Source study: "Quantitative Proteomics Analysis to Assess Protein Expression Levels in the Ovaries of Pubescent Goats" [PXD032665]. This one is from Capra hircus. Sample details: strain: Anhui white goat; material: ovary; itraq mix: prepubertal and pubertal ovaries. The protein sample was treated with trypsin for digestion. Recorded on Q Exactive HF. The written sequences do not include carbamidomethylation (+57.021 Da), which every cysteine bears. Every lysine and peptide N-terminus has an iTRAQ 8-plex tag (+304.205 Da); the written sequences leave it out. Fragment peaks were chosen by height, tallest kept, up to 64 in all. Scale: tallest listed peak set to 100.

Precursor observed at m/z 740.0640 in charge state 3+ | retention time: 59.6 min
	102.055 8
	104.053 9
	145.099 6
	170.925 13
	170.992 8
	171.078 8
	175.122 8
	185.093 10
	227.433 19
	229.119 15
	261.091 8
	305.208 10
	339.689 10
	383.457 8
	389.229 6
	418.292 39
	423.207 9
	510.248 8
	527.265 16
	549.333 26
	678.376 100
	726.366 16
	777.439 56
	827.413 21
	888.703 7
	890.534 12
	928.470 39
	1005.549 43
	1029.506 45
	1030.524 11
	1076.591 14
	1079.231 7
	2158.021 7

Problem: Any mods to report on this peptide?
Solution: No modifications to list.

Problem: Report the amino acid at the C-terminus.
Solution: Arginine [R].

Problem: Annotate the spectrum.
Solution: E immonium (102.055) | M immonium (104.053) | y1 (175.122) | int(EV) (229.119) | int(ME) (261.091) | b1 (418.292) | y3-NH3 (423.207) | y4-NH3 (510.248) | y4 (527.265) | b2 (549.333) | b3 (678.376) | y6 (726.366) | b4 (777.439) | y7 (827.413) | b5 (890.534) | y8 (928.470) | b6 (1005.549) | y9 (1029.506) | b7 (1076.591)

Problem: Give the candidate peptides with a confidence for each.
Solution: IMEVIDAITTTAQSHQR
Confidence: very strong

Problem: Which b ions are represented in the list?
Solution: b1, b2, b3, b4, b5, b6 and b7.

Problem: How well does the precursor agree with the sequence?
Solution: By calculation the m/z is 740.0650, which means an error of -1.3 ppm.

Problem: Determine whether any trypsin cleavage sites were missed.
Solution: No site was missed.